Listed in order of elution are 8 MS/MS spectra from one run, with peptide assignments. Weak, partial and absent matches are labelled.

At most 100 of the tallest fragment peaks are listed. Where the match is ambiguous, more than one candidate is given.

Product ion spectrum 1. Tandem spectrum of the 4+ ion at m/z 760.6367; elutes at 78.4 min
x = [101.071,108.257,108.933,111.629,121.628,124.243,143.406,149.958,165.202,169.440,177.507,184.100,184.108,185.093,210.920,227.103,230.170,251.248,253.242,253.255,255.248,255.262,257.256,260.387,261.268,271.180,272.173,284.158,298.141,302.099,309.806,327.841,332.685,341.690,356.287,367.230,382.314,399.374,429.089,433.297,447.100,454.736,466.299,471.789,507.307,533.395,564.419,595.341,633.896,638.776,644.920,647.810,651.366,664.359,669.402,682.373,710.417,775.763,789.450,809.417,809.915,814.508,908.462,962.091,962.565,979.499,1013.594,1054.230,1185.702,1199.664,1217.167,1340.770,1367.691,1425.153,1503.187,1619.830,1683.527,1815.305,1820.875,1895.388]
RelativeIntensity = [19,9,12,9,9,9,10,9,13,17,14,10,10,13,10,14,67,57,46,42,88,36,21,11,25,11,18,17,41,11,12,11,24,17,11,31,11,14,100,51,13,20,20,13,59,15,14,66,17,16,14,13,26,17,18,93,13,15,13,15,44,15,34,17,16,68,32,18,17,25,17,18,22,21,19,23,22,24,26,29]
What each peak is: 272.173 y2; 814.508 y5; 471.789 y6^2+; 1013.594 y7; 507.307 y7^2+; 1199.664 y9; 809.417 y13^2+; 367.230 b1; 466.299 b2; 595.341 b3; 682.373 b4; 341.690 b4^2+; 908.462 b6; 454.736 b6^2+; 979.499 b7; 664.359 b4-18; 332.685 b4-18^2+; 298.141 PEA internal; 302.099 N[Deamidated]GE internal; 101.071 Imm-Q; 230.170 cleaved tag
Candidates:
  [TMT6plex]-HVESPEAVQTN[Deamidated]GEMTADAQGQK[TMT6plex]PR [0.85]
  something unlisted [0.15]

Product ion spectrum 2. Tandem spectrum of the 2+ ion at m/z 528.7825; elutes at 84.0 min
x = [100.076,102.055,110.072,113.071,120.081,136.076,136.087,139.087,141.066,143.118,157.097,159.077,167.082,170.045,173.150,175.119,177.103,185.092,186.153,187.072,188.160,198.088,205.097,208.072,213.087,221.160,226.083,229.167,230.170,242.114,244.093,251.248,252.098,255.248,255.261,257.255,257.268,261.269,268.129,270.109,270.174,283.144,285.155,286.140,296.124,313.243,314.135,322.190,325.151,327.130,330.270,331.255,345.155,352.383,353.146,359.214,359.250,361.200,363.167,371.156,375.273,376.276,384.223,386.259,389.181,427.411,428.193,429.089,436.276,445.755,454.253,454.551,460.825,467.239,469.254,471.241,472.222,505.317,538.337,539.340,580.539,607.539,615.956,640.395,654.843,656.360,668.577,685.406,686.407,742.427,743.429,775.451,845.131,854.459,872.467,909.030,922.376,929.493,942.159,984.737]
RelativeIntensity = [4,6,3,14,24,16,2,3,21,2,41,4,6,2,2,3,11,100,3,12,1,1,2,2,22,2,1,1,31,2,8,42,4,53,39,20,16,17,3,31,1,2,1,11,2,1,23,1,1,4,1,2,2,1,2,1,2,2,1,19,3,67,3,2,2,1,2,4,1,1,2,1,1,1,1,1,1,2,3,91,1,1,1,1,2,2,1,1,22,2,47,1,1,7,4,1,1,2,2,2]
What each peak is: 175.119 y1; 686.407 y5; 743.429 y6; 872.467 y7; 185.092 b2; 314.135 b3; 371.156 b4; 854.459 y7-18; 167.082 b2-18; 296.124 b3-18; 353.146 b4-18; 157.097 a2; 286.140 a3; 102.055 Imm-E
Candidates:
  SPEGRNQIR [0.80]
  something unlisted [0.20]

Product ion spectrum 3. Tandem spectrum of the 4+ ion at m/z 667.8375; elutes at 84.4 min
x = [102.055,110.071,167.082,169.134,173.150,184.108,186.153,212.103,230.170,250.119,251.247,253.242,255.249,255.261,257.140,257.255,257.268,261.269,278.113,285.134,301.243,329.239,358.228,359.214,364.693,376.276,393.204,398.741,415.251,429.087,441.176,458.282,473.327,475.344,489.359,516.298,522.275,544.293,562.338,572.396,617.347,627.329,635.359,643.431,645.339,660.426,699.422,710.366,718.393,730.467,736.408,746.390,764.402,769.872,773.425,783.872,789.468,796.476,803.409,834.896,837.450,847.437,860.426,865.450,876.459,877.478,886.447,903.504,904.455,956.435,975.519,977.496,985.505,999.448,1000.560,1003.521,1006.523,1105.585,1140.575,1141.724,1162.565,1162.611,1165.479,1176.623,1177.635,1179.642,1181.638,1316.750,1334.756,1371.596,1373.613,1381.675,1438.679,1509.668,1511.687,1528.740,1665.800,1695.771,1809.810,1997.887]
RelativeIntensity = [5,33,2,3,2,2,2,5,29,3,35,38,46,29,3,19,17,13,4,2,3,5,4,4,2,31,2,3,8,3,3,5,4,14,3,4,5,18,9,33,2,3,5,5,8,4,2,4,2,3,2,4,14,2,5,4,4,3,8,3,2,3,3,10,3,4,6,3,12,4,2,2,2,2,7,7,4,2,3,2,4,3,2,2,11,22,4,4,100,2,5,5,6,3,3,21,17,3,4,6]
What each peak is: 376.276 y1; 475.344 y2; 572.396 y3; 643.431 y4; 730.467 y5; 1381.675 y10; 1528.740 y11; 1665.800 y12; 358.228 b2; 415.251 b3; 544.293 b4; 645.339 b5; 746.390 b6; 803.409 b7; 904.455 b8; 1003.521 b9; 1140.575 b10; 1438.679 b12; 783.872 b13^2+; 1695.771 b14; 1809.810 b15; 627.329 b5-18; 886.447 b8-18; 985.505 b9-18; 516.298 a4; 617.347 a5; 718.393 a6; 876.459 a8; 102.055 Imm-E; 110.071 Imm-H; 230.170 cleaved tag
Candidates:
  [TMT6plex]-GAGETTGTVHFEQENESAPVK[TMT6plex], carrying a sodium ion in place of a proton (+21.982 Da) at an undetermined site [0.90]

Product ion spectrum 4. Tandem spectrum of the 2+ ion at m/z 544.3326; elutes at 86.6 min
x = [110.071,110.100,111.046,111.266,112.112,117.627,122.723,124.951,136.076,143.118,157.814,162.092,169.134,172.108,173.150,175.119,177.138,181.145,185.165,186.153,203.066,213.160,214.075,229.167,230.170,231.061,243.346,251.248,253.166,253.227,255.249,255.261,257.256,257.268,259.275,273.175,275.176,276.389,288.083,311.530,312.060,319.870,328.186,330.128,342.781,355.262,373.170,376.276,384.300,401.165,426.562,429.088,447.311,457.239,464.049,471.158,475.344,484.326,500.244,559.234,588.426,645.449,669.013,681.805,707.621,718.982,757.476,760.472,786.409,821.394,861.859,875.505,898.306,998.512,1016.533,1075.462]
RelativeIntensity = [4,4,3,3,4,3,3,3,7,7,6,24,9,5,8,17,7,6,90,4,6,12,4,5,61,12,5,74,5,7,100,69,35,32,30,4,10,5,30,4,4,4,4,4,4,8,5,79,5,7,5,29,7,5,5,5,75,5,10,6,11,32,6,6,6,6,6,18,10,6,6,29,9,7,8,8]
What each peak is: 376.276 y1; 475.344 y2; 588.426 y3; 645.449 y4; 760.472 y5; 875.505 y6; 213.160 b2; 328.186 b3; 185.165 a2; 288.083 DDG internal; 330.128 VDD internal; 401.165 DDGL internal; 230.170 cleaved tag
Candidates:
  LVDDGLVK[TMT6plex] [0.99]

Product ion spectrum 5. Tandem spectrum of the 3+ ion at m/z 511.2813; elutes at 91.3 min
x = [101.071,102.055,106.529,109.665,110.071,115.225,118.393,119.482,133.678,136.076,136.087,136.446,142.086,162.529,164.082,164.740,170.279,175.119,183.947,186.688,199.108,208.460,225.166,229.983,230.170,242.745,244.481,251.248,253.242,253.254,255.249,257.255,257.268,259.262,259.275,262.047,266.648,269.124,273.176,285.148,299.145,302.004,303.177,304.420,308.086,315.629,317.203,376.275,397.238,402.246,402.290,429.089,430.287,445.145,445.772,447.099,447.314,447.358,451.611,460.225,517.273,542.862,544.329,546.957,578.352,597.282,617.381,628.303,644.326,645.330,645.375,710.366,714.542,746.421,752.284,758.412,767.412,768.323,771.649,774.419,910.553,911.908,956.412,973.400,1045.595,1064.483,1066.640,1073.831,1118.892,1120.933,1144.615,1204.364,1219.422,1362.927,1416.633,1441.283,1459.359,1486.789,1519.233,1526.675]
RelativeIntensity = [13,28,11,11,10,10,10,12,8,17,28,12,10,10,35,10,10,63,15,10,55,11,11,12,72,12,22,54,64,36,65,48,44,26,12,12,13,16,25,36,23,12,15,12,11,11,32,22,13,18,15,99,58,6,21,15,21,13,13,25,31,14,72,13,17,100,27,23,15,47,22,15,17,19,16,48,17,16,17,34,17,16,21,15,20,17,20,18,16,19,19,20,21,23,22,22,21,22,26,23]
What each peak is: 175.119 y1; 303.177 y2; 402.246 y3; 517.273 y4; 645.330 y5; 758.412 y6; 317.203 b1; 430.287 b2; 544.329 b3; 645.375 b4; 774.419 b5; 628.303 y5-17; 402.290 a2; 617.381 a4; 746.421 a5; 101.071 Imm-Q; 102.055 Imm-E; 230.170 cleaved tag
Candidates:
  [TMT6plex]-SINTELQDVQR [0.99]

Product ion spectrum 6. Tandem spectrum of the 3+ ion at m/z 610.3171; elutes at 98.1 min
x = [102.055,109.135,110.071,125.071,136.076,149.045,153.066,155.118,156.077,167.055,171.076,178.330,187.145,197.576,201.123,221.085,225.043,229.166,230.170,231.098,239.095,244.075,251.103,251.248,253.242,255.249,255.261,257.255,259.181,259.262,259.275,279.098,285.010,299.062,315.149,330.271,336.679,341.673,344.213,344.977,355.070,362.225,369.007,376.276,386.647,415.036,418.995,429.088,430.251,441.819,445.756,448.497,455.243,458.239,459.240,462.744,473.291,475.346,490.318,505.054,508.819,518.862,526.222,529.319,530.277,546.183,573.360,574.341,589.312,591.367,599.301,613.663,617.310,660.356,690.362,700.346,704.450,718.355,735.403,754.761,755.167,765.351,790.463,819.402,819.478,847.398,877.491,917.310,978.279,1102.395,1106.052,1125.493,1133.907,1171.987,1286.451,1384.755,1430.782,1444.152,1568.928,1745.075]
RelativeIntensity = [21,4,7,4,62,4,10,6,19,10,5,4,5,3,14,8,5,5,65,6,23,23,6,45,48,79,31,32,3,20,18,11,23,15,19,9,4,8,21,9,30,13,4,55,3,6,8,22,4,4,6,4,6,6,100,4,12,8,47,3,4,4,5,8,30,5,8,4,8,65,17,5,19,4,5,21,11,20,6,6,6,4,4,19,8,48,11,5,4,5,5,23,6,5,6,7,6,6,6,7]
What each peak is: 376.276 y1; 490.318 y2; 591.367 y3; 704.450 y4; 819.478 y5; 344.213 b1; 459.240 b2; 530.277 b3; 617.310 b4; 718.355 b5; 847.398 b6; 1125.493 b8; 473.291 y2-17; 573.360 y3-18; 574.341 y3-17; 599.301 b4-18; 700.346 b5-18; 589.312 a4; 690.362 a5; 819.402 a6; 102.055 Imm-E; 136.076 Imm-Y; 230.170 cleaved tag
Candidates:
  [TMT6plex]-NN[Deamidated]ASTEYDLTNK[TMT6plex] [0.95]

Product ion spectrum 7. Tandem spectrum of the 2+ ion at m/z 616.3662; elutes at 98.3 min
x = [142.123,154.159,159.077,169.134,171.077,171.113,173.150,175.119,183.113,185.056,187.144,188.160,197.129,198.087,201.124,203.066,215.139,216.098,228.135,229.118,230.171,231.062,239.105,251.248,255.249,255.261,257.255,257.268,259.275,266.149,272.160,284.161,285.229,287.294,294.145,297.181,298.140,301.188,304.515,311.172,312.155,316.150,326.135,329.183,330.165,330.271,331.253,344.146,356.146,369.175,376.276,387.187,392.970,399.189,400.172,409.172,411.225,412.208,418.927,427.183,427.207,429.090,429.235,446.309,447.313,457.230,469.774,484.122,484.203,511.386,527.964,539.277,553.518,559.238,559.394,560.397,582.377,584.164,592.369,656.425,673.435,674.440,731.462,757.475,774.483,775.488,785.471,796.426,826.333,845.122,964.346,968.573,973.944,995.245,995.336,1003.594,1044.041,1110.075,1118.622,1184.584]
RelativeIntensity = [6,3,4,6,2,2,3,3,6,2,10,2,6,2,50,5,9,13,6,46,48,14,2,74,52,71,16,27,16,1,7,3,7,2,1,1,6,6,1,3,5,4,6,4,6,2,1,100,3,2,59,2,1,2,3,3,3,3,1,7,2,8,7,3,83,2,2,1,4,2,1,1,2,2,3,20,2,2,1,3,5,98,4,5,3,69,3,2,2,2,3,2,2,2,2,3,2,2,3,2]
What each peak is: 376.276 y1; 447.313 y2; 560.397 y3; 674.440 y5; 775.488 y6; 1003.594 y8; 1118.622 y9; 229.118 b2; 344.146 b3; 457.230 b4; 757.475 y6-18; 326.135 b3-18; 201.124 a2; 316.150 a3; 429.235 a4; 159.077 TG internal; 171.113 GL internal; 187.144 LT-28 internal; 197.129 LT-18 internal; 198.087 TGG-18 internal; 203.066 DD-28 internal; 215.139 LT internal; 216.098 TGG internal; 228.135 GGL internal; 231.062 DD internal; 272.160 LTG internal; 312.155 DLT-18 internal; 329.183 LTGG internal; 330.165 DLT internal; 387.187 DLTG internal; 230.171 cleaved tag
Candidates:
  IDDLTGGLAK[TMT6plex] [0.90]

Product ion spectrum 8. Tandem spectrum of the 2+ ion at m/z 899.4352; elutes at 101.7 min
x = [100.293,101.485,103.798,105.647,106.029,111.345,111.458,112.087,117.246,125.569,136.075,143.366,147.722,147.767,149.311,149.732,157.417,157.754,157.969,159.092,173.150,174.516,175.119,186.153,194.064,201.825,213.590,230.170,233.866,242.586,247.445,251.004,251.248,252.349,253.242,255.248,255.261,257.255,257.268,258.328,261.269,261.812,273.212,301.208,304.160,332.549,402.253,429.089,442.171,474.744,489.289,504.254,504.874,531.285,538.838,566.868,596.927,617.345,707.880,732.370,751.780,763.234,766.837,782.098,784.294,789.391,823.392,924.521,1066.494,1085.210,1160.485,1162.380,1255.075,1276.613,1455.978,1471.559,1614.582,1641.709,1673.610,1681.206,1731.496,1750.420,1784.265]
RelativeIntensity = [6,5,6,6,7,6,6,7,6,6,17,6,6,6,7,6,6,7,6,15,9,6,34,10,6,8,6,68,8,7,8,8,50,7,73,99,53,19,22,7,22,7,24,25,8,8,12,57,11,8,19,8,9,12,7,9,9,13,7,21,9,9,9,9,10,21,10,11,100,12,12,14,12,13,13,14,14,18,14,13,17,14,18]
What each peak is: 175.119 y1; 531.285 y4; 823.392 y6; 1066.494 y8; 301.208 b1; 402.253 b2; 489.289 b3; 617.345 b4; 732.370 b5; 789.391 b6; 273.212 a1; 112.087 Imm-R-17; 136.075 Imm-Y; 159.092 Imm-W; 230.170 cleaved tag
Candidates:
  [TMT6plex]-ATSQN[Deamidated]GWYEENLR [0.90]

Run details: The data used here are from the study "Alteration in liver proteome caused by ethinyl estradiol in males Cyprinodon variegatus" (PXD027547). Source species: Cyprinodon variegatus. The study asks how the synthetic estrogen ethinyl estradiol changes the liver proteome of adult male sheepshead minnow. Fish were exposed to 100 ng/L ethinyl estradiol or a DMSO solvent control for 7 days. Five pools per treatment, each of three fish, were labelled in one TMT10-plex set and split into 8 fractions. Recorded for this sample: run type: fraction series; material: liver; sex: male; TMT mix: 5 ethinyl estradiol 100 ng/L pools and 5 solvent control (DMSO) pools; time: 7 days exposure. Peptides were produced with trypsin as the protease. The measurements were made on LTQ Orbitrap Elite.